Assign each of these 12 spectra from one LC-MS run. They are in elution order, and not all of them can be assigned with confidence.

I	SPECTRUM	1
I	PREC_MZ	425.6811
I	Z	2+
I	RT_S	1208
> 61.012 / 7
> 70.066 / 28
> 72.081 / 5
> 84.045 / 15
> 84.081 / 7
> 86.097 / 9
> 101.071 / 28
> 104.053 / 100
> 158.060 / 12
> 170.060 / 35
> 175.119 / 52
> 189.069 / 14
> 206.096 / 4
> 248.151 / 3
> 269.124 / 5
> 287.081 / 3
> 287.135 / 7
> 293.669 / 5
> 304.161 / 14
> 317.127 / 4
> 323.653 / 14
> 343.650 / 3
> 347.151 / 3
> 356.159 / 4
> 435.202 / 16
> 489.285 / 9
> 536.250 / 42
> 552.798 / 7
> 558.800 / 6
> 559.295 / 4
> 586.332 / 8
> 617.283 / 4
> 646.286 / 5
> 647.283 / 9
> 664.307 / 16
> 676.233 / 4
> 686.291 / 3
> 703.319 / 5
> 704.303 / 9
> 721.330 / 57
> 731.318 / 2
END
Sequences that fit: unidentified

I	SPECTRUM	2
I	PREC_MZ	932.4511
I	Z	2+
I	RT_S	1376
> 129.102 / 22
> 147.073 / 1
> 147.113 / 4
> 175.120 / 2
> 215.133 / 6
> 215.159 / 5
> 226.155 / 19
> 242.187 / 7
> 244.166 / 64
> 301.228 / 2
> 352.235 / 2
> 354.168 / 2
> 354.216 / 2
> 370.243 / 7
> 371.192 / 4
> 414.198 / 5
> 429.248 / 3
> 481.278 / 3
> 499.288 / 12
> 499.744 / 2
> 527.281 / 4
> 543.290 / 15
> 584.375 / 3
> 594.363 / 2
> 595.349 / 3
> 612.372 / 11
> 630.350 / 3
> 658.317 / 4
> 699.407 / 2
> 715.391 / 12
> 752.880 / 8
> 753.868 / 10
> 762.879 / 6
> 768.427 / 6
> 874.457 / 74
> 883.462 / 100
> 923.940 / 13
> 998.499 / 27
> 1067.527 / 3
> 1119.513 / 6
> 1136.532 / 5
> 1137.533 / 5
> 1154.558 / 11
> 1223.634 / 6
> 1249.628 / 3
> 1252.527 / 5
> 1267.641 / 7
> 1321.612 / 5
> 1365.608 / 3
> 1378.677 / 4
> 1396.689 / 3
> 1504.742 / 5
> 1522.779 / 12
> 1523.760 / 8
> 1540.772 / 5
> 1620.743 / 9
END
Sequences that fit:
- IKQEISS[Phospho]PSRDNGQPK	98%
Monoisotopic mass: 1862.8888 Da | Precursor mass error: -0.6 ppm | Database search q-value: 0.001
Interpreted peaks: y1 at 147.113 | y2 at 244.166 | y4 at 429.248 | y5 at 543.290 | y6 at 658.317 | y9 at 998.499 | y11 at 1252.527 | y12 at 1365.608 | b2 at 242.187 | b3 at 370.243 | b4 at 499.288 | b5 at 612.372 | b6 at 699.407 | b11 at 1321.612 | b14 at 1620.743 | y1-H2O at 129.102 | y2-H2O at 226.155 | y3-H2O at 354.216 | y10-H3PO4 at 1067.527 | y11-H3PO4 at 1154.558 | y12-H3PO4 at 1267.641 | y13-H3PO4 at 1396.689 | y14-H3PO4^2+ at 762.879 | b3-H2O at 352.235 | b4-H2O at 481.278 | b5-H2O at 594.363 | b5-NH3 at 595.349 | b7-H3PO4 at 768.427 | b11-H3PO4 at 1223.634 | b14-H3PO4 at 1522.779 | a5 at 584.375 | prec-H3PO4^2+ at 883.462 | prec-NH3^2+ at 923.940 | int(QEI) at 371.192

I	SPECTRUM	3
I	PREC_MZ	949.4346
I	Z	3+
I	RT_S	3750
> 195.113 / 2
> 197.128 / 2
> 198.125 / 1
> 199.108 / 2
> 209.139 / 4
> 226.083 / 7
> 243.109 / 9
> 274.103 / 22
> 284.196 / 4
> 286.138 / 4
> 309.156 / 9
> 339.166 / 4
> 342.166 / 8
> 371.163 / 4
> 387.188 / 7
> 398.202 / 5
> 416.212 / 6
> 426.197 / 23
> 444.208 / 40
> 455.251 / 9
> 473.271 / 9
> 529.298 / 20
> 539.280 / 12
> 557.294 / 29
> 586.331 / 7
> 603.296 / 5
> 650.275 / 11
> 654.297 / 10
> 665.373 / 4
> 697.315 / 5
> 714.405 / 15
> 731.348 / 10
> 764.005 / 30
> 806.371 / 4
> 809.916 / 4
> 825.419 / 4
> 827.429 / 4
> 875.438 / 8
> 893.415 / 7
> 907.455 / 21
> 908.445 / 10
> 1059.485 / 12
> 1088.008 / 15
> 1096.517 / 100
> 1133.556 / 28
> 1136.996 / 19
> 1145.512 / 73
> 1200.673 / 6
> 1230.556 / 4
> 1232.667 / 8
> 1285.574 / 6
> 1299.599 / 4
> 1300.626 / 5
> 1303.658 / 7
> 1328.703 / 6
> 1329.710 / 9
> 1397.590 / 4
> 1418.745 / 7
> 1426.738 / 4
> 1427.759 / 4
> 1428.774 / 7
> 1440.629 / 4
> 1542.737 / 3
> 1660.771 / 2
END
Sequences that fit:
- TGDLGIPPNPEDRSPS[Phospho]PEPIYNSEGK	60%
- TGDLGIPPNPEDRS[Phospho]PSPEPIYNSEGK	25%
Interpreted peaks, taking the likeliest candidate: y6 at 697.315 | y8 at 907.455 | y10 at 1133.556 | y12 at 1397.590 | y20^2+ at 1145.512 | y22^2+ at 1230.556 | b3 at 274.103 | b4 at 387.188 | b5 at 444.208 | b6 at 557.294 | y14-H3PO4 at 1542.737 | y20-H3PO4^2+ at 1096.517 | y20-NH3^2+ at 1136.996 | b5-H2O at 426.197 | b6-H2O at 539.280 | a5 at 416.212 | a6 at 529.298 | int(PP) at 195.113 | int(LGI) at 284.196 | int(GDL) at 286.138 | int(PPN) at 309.156 | int(PPNPED) at 650.275

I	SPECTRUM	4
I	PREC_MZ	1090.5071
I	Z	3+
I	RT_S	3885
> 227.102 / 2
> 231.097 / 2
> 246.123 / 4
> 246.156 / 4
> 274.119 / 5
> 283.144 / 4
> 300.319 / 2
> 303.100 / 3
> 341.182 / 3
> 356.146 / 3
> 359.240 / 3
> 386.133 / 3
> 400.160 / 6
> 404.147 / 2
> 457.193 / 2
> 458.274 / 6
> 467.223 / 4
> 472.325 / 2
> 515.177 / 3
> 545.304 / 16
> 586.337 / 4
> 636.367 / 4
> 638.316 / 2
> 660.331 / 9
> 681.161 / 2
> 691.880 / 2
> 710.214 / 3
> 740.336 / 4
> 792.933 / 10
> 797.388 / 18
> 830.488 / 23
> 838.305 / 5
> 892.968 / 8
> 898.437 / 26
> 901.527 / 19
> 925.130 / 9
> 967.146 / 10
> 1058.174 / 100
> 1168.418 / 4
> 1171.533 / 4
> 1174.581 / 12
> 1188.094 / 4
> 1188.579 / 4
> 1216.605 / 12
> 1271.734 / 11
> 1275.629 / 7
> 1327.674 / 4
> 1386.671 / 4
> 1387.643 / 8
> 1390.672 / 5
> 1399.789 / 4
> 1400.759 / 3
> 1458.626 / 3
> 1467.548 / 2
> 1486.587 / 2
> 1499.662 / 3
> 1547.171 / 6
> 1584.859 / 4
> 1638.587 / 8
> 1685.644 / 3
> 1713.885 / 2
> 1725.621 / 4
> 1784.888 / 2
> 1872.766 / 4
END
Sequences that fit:
- SWGS[Phospho]PDKGTGDMSVAEGQQGQGKAPNFLLAR	95%
Monoisotopic mass: 3268.4972 Da | Precursor mass error: +0.7 ppm | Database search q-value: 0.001
Interpreted peaks: y2 at 246.156 | y3 at 359.240 | y4 at 472.325 | y7 at 830.488 | y8 at 901.527 | y12 at 1271.734 | y12^2+ at 636.367 | y13 at 1399.789 | y15 at 1584.859 | y15^2+ at 792.933 | y16 at 1713.885 | y17^2+ at 892.968 | y23^2+ at 1188.094 | y24^2+ at 1216.605 | y27^2+ at 1386.671 | b2 at 274.119 | b6 at 710.214 | b7 at 838.305 | b11 at 1168.418 | b16 at 1685.644 | y13-NH3^2+ at 691.880 | b4-H3PO4 at 400.160 | b7-H3PO4 at 740.336 | b14-H2O at 1467.548 | b15-H3PO4 at 1458.626 | b17-NH3 at 1725.621 | b24-H3PO4^2+ at 1171.533 | a2 at 246.123 | int(PDK) at 341.182

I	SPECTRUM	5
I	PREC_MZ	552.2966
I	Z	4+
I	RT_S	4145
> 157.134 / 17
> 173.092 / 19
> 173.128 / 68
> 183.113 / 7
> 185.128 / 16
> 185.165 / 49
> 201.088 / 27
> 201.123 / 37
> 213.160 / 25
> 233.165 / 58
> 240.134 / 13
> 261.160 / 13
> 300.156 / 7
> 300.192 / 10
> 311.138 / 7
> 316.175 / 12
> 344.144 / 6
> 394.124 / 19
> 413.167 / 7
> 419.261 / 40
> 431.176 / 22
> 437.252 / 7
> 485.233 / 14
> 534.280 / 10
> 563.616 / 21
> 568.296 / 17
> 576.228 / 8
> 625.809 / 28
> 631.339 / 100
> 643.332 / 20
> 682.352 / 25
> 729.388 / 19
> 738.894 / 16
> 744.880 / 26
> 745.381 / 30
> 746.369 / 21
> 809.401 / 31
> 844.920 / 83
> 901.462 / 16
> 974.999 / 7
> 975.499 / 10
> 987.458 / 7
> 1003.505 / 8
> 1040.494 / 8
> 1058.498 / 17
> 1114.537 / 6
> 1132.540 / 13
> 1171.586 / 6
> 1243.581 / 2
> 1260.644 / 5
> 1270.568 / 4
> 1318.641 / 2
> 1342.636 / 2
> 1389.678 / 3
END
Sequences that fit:
- ARDVTSVLIDLERQGDVYR via the M+1 peak	90%
Monoisotopic mass: 2204.1549 Da | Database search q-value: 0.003
Interpreted peaks: y3 at 437.252 | y9^2+ at 568.296 | y10^2+ at 625.809 | y11^2+ at 682.352 | y12^2+ at 738.894 | b7 at 729.388

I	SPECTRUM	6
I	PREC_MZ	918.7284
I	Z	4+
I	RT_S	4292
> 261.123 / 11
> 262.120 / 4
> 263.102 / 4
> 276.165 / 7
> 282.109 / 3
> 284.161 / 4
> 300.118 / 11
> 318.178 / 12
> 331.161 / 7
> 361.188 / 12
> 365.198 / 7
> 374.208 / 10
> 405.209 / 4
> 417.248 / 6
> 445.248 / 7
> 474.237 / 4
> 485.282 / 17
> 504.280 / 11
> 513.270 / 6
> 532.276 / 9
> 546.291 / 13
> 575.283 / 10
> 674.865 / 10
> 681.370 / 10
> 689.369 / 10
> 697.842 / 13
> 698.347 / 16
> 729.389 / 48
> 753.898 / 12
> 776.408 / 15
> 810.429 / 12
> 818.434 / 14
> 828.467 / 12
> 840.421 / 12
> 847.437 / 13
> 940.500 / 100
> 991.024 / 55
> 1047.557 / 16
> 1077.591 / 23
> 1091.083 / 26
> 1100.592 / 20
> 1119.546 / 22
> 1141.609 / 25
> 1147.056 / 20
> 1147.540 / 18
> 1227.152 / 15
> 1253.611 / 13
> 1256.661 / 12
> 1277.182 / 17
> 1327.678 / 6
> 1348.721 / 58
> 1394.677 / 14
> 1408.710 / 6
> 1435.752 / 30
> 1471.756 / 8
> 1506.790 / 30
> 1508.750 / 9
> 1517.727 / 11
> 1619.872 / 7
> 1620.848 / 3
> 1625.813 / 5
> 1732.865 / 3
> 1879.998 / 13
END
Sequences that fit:
- IKDMLNIPSSASHSLHPVLLPSDVFDQPQSVGNK via the M+1 peak	90%
Monoisotopic mass: 3669.8825 Da | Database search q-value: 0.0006
Interpreted peaks: y3 at 318.178 | y4 at 417.248 | y5 at 504.280 | y7 at 729.389 | y7^2+ at 365.198 | y10 at 1119.546 | y14 at 1517.727 | b7 at 828.467 | b15^3+ at 532.276 | b20^2+ at 1077.591 | b23^2+ at 1227.152 | b23^3+ at 818.434 | b27^2+ at 1471.756 | y8-NH3 at 840.421 | int(PSD-H2O) at 282.109 | int(PSD) at 300.118

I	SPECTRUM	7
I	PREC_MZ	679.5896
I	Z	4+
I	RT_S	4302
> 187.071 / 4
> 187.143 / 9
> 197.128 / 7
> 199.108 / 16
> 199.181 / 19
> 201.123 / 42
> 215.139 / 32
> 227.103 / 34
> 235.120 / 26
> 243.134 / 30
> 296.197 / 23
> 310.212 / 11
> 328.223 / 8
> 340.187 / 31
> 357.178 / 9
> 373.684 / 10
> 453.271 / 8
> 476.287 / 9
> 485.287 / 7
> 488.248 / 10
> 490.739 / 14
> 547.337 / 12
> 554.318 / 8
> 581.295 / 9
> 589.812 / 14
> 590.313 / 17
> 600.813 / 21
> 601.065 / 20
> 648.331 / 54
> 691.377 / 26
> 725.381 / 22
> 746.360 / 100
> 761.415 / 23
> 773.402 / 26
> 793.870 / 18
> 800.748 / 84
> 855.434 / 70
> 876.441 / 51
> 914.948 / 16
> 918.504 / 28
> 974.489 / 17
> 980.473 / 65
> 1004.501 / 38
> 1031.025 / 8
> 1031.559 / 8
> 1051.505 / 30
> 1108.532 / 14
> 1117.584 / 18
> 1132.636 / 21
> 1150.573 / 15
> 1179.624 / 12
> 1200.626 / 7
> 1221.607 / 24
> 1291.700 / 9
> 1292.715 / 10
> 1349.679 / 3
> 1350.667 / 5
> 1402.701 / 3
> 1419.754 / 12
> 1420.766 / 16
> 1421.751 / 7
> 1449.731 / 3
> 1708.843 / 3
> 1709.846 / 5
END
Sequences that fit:
- KVTSLDELLEGESYVCASNEPFRK via the M+1 peak	65%
- KVTSLDELLEGESYVACSNEPFRK via the M+1 peak	5%
Interpreted peaks, taking the likeliest candidate: y4 at 547.337 | y9 at 1051.505 | y10 at 1150.573 | y14^2+ at 793.870 | b7 at 773.402

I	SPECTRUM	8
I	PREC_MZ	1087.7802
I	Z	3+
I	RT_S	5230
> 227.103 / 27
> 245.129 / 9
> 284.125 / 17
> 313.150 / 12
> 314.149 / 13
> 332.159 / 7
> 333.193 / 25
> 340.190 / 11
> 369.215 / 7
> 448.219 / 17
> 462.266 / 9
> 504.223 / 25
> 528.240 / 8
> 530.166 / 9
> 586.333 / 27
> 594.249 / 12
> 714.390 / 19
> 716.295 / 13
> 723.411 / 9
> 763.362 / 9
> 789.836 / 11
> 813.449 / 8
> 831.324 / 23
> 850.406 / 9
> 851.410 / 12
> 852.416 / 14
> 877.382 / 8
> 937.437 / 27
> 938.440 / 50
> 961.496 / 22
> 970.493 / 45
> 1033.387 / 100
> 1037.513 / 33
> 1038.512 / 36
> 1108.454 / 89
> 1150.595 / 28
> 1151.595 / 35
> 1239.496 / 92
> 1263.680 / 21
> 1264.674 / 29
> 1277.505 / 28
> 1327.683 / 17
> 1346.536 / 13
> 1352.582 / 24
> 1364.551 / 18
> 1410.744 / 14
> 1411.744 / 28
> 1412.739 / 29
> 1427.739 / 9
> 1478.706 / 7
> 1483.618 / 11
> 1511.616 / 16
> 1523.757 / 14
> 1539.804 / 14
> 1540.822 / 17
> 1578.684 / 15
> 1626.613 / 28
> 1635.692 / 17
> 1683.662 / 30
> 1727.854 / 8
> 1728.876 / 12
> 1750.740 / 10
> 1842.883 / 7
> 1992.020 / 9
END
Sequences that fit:
- MRSEPDDSDPFSFDGPEIM[Oxidation]GCT[Dehydrated]GCQIDWK	35%
Interpreted peaks: y2 at 333.193 | y3 at 448.219 | y11 at 1239.496 | y12 at 1352.582 | y14 at 1578.684 | y14^2+ at 789.836 | y15 at 1635.692 | y16 at 1750.740 | b4 at 504.223 | b6 at 716.295 | b7 at 831.324 | b9 at 1033.387 | b11 at 1277.505 | b12 at 1364.551 | b13 at 1511.616 | b14 at 1626.613 | b15 at 1683.662 | b12-H2O at 1346.536 | a13 at 1483.618 | int(GPE) at 284.125 | int(PFS-H2O) at 314.149 | int(PFS) at 332.159

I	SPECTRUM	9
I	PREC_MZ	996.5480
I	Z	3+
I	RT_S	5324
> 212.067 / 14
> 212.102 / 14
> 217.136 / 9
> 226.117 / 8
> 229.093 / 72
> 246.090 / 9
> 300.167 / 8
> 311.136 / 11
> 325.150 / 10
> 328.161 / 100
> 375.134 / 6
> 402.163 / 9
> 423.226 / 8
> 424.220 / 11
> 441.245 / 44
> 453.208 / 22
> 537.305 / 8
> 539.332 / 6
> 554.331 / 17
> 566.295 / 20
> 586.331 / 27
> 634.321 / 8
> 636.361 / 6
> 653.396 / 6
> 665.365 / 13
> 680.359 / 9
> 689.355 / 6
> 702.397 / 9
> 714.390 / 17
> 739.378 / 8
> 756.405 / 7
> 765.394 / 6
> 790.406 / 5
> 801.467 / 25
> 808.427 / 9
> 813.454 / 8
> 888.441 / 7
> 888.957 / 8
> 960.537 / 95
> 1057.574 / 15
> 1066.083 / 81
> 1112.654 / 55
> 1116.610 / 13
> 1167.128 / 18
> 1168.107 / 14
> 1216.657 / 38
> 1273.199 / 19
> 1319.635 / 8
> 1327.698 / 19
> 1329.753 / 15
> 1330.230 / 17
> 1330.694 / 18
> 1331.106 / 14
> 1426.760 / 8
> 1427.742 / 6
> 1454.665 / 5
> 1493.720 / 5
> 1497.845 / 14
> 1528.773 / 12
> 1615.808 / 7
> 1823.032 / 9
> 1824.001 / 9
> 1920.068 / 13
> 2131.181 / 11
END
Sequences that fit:
- NNVLIVCVPNPPLDEKQPTLPATMLIR via the M+2 peak	90%
Monoisotopic mass: 2984.6191 Da | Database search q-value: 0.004
Interpreted peaks: y7 at 801.467 | y10 at 1112.654 | y13 at 1497.845 | y16 at 1823.032 | y17 at 1920.068 | y17^2+ at 960.537 | y19 at 2131.181 | y19^2+ at 1066.083 | y21^2+ at 1167.128 | y22^2+ at 1216.657 | y23^2+ at 1273.199 | y24^2+ at 1329.753 | b2 at 229.093 | b3 at 328.161 | b4 at 441.245 | b5 at 554.331 | b6 at 653.396 | b7 at 756.405 | y19-NH3^2+ at 1057.574 | b2-NH3 at 212.067 | b3-NH3 at 311.136 | b4-NH3 at 424.220 | b5-NH3 at 537.305 | b7-NH3 at 739.378 | a3 at 300.167 | int(PN) at 212.102 | int(QP) at 226.117 | int(PPLD) at 423.226 | int(PNPPLD) at 634.321 | int(PPLDEK) at 680.359

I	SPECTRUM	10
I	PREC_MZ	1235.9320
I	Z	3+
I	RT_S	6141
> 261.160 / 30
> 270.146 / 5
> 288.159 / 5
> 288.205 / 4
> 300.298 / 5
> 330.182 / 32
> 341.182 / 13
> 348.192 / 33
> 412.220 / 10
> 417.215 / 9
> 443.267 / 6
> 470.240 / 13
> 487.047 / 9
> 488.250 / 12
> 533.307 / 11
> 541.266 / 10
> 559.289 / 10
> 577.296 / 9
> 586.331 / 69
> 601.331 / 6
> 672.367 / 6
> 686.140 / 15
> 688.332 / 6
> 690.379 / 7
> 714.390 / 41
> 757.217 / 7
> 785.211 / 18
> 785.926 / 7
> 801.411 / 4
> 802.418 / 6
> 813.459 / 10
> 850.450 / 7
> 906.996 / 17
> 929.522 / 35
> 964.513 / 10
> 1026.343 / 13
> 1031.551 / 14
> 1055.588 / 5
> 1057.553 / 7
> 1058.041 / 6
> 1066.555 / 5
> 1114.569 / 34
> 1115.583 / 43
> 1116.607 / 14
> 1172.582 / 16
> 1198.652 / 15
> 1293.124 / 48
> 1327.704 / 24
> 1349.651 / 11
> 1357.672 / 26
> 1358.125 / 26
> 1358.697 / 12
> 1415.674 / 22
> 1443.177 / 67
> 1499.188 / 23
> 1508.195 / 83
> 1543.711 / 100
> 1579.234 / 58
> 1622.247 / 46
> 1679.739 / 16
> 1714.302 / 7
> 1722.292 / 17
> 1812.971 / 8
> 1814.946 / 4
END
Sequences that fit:
- FLSLSAAEGNEGGQDNWDLERVAEWPWLSGTIR via the M+2 peak	95%
- FLSLSAAEGN[Deamidated]EGGQDNWDLERVAEWPWLSGTIR via the M+1 peak	5%
Monoisotopic mass: 3702.7703 Da | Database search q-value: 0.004
Interpreted peaks, taking the likeliest candidate: y2 at 288.205 | y5 at 533.307 | y8 at 929.522 | y9 at 1115.583 | y13^2+ at 785.926 | y14^2+ at 850.450 | y15 at 1812.971 | y15^2+ at 906.996 | y16^2+ at 964.513 | y17^2+ at 1057.553 | y18^2+ at 1114.569 | y22^2+ at 1293.124 | y23^2+ at 1357.672 | y25^2+ at 1443.177 | y29^2+ at 1622.247 | y31^2+ at 1722.292 | b2 at 261.160 | b3 at 348.192 | b7 at 690.379 | y26-NH3^2+ at 1499.188 | b3-H2O at 330.182 | b4-H2O at 443.267 | b6-H2O at 601.331 | b7-H2O at 672.367 | b8-H2O at 801.411 | b8-H2O isotope at 802.418

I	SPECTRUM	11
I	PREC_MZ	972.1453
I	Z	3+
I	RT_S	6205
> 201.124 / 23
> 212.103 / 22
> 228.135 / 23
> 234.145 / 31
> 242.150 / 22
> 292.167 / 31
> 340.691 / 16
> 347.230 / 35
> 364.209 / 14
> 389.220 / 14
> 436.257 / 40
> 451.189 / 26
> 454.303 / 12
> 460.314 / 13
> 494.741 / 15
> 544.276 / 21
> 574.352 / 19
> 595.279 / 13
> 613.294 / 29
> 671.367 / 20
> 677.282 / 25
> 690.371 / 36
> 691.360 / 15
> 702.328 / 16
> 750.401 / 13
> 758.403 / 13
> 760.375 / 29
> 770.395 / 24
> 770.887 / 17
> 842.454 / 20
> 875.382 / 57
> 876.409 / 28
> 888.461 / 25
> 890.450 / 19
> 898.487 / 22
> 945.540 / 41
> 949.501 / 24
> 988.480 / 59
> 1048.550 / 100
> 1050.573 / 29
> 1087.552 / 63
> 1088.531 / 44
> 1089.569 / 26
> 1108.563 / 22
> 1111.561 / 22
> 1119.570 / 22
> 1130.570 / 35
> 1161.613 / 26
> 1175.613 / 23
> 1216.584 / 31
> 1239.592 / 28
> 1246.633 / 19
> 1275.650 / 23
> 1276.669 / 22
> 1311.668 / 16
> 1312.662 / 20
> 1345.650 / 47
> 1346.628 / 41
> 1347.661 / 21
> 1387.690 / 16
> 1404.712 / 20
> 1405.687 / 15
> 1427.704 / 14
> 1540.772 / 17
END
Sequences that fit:
- HSSTTVFDLVEEYENICGSQVNILSK via the M+2 peak	75%
- HSSTTVFDLVEEYEN[Deamidated]ICGSQVNILSK via the M+1 peak	10%
Interpreted peaks, taking the likeliest candidate: y2 at 234.145 | y3 at 347.230 | y4 at 460.314 | y5 at 574.352 | y9 at 945.540 | y10 at 1048.550 | y11 at 1161.613 | y12 at 1275.650 | y13 at 1404.712 | b6 at 613.294 | b7 at 760.375 | b8 at 875.382 | b9 at 988.480 | b9^2+ at 494.741 | b10 at 1087.552 | b10^2+ at 544.276 | b11 at 1216.584 | b12 at 1345.650 | y13-NH3 at 1387.690 | b6-H2O at 595.279 | int(TV) at 201.124 | int(NI) at 228.135

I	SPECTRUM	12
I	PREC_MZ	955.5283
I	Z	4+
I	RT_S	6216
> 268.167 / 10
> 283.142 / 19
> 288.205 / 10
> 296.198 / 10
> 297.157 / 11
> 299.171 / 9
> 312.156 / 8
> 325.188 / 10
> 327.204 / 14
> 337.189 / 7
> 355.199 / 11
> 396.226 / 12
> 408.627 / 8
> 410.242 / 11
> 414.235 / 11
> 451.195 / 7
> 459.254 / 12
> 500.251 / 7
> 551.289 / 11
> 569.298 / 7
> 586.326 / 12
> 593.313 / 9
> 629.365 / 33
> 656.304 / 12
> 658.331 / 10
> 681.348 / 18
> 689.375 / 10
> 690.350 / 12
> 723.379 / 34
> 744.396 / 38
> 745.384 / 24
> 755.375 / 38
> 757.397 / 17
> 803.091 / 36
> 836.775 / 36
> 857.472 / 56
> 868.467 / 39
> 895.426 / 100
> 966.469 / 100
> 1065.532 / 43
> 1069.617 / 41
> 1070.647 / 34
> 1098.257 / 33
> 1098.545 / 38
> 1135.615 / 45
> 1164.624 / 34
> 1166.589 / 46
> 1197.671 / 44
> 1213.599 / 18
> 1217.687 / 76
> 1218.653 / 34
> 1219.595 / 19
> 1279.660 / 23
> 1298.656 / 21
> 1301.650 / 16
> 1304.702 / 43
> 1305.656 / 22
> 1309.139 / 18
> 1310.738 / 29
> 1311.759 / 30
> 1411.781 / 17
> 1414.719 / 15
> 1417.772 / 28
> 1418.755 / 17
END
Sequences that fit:
- INVSLGKEGIEETAERLQTTVHTLQVIIDGLSQPK via the M+2 peak	60%
Interpreted peaks: y4 at 459.254 | y6 at 629.365 | y7 at 744.396 | y8 at 857.472 | y10 at 1069.617 | y11 at 1197.671 | b3 at 327.204 | b4 at 414.235 | y3-NH3 at 355.199 | b4-H2O at 396.226

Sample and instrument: The specimen is from Mus musculus. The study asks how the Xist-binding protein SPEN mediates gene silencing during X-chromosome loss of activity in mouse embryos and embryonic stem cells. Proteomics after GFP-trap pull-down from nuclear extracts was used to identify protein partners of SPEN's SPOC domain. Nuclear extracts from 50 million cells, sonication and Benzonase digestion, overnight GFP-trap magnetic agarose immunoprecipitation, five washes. Sample details: material: nuclear extract; extract: GFP-trap immunoprecipitate. The enzyme used for digestion was trypsin. Acquisition: HCD on Q Exactive HF-X.